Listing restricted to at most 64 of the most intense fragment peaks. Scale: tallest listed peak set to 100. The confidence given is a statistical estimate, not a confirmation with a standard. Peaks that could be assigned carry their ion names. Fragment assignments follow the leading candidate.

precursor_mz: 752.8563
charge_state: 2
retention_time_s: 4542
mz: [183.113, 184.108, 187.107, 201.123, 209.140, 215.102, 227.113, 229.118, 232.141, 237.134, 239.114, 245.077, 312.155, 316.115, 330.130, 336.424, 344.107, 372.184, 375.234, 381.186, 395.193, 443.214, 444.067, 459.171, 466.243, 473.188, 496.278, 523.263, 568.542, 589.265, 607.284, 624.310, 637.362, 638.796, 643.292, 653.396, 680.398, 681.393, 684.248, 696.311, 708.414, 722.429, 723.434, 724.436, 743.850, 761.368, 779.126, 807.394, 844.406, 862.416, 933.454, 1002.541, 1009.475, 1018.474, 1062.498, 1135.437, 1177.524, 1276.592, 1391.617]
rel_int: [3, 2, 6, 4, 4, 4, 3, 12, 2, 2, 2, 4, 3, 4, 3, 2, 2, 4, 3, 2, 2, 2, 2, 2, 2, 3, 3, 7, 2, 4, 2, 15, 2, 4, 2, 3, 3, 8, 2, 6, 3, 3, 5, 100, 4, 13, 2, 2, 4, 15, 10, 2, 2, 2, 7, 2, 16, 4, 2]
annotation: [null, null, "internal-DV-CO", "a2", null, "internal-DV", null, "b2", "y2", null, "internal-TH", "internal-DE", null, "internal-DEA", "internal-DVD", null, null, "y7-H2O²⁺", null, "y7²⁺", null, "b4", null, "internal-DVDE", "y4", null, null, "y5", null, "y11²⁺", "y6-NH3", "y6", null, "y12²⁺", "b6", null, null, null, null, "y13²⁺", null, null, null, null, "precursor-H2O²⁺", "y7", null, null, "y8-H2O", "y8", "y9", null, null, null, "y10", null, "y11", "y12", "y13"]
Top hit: IDVDEATHTGSFGR
Confidence in the match: confident, 99%
PTMs: none | Elemental formula: C63H97N19O24 | Theoretical neutral mass: 1503.6954 Da | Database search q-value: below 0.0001 | Residues the ladder does not order: S11-F12, G13-R14

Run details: Sample from Chlorobaculum tepidum TLS. Conditions of this sample: material: whole cell lysate; time: 40 hours post incubation. Enzyme: trypsin. The fragmentation method was HCD.